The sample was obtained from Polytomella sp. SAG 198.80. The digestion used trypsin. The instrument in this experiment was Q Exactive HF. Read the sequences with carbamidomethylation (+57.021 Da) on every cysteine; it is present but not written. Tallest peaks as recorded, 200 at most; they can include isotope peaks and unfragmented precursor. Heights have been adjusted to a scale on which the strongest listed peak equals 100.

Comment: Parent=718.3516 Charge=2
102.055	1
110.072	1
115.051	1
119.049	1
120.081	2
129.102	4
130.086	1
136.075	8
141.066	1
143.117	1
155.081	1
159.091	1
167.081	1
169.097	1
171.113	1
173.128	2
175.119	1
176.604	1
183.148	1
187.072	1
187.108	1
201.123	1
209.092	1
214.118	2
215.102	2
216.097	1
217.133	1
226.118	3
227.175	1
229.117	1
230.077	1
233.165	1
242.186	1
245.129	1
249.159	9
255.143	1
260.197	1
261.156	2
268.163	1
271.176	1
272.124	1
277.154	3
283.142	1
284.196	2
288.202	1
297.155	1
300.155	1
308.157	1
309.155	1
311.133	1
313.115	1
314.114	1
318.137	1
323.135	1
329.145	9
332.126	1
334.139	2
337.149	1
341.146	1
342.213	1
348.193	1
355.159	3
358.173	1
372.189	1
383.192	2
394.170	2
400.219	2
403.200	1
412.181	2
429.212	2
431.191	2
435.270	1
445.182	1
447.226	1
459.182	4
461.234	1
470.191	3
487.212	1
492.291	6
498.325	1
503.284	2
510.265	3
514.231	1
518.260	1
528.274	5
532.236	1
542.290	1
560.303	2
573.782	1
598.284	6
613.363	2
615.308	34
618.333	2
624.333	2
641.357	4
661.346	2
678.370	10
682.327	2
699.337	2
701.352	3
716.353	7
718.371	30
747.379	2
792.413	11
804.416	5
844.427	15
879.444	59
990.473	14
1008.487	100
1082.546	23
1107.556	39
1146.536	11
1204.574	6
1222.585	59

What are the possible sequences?
- GGVDVESNWGFLR (99%)

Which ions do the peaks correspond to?
mz,ion
175.119,y(1)
288.202,y(2)
435.270,y(3)
492.291,y(4)
678.370,y(5)
792.413,y(6)
879.444,y(7)
1008.487,y(8)
1107.556,y(9)
1222.585,y(10)
115.051,b(2)
214.118,b(3)
329.145,b(4)
271.176,y(2)-NH3
661.346,y(5)-NH3
990.473,y(8)-H2O
1204.574,y(10)-H2O
311.133,b(4)-H2O
187.108,internal VD-CO
201.123,internal VE-CO
215.102,internal VD
229.117,internal VE
272.124,internal GVD
445.182,internal SNWG
102.055,imm(E)
120.081,imm(F)
159.091,imm(W)

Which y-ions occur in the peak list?
y1, y2, y3, y4, y5, y6, y7, y8, y9 and y10.

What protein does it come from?
ATP citrate synthase (PPAR00522_LOCUS18302, A0A6U0YAY1, Polytomella parva), residues 136 to 148.

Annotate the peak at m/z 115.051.
Identity of m/z 115.051: b(2) - the first 2 residues (GG), charge 1+.

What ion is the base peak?
m/z 1008.487 is due to y(8), that is, the last 8 residues (ESNWGFLR), charge 1+.